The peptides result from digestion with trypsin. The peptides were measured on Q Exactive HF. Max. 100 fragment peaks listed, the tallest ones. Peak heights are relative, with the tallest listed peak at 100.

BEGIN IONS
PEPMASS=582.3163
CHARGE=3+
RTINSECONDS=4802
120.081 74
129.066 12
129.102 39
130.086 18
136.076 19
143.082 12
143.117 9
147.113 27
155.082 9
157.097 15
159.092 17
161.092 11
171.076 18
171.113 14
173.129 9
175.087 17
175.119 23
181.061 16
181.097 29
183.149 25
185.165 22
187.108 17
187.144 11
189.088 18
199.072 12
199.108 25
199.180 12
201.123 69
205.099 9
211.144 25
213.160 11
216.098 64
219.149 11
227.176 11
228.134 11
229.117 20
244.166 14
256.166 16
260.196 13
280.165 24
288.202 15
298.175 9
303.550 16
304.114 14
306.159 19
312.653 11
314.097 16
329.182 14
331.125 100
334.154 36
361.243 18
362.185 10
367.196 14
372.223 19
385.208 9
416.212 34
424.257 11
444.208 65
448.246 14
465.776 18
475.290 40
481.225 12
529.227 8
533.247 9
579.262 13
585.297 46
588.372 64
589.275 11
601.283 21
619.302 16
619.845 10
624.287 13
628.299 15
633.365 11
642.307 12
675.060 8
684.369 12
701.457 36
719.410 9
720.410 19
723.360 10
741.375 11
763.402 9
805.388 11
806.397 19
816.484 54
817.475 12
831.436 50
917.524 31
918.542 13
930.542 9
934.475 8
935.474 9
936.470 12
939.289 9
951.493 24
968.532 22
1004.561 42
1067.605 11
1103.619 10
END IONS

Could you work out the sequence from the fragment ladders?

The precursor at m/z 582.3163, charge 3+, has a neutral mass of 1743.927 Da.

Start at 19.018 (water plus a proton) and follow the y series from the C-terminus:
y1 147.113: +128.095 = K
y2 260.196: +113.083 = L/I
y3 361.243: +101.047 = T
y4 475.290: +114.047 = N
y5 588.372: +113.082 = L/I
y6 701.457: +113.085 = L/I
y7 816.484: +115.027 = D
y8 917.524: +101.040 = T
y9 1004.561: +87.037 = S
y10 1103.619: +99.058 = V
From: last y ion; to: whole peptide (MH+); difference: 641.32 = a stretch of undetermined residues

b-ion ladder, read starting at the N-terminus, from a single proton (1.007):
b2 216.098: +215.091 = a mass that would fit N + T, or Q + S
b3 331.125: +115.027 = D
b4 444.208: +113.083 = L/I
b6 642.307: +198.099 = a mass that would fit P + T
b7 741.375: +99.068 = V

These steps get as far as [gap 215.091]DL[gap 198.099]VSTDLLNTLK, leaving the gaps open. Read L as L or I.

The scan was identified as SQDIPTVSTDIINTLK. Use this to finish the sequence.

215.091 Da is SQ, whose residues add up to 215.091.
198.099 Da is PT, whose residues add up to 198.100.
Total: 1743.925 Da calculated, 1743.927 Da from the precursor.

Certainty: 0.99
Marked peaks: y1 (147.113); y2 (260.196); y3 (361.243); y4 (475.290); y5 (588.372); y6 (701.457); y7 (816.484); y8 (917.524); y9 (1004.561); y10 (1103.619); b2 (216.098); b3 (331.125); b4 (444.208); b6 (642.307); b7 (741.375); y1-H2O (129.102); y1-NH3 (130.086); b2-NH3 (199.072); b3-NH3 (314.097); b7-H2O (723.360); a4 (416.212); internal-PTV-H2O (280.165); internal-PTV (298.175); internal-STD (304.114); internal-INT (329.182); internal-PTVS (385.208); internal-PTVSTD (601.283)
Looks chimeric with: FWFVPESPR [z=2] - y1 (175.119); b2 (334.154); b3 (481.225); y5 (585.297); y6 (684.369); y7 (831.436)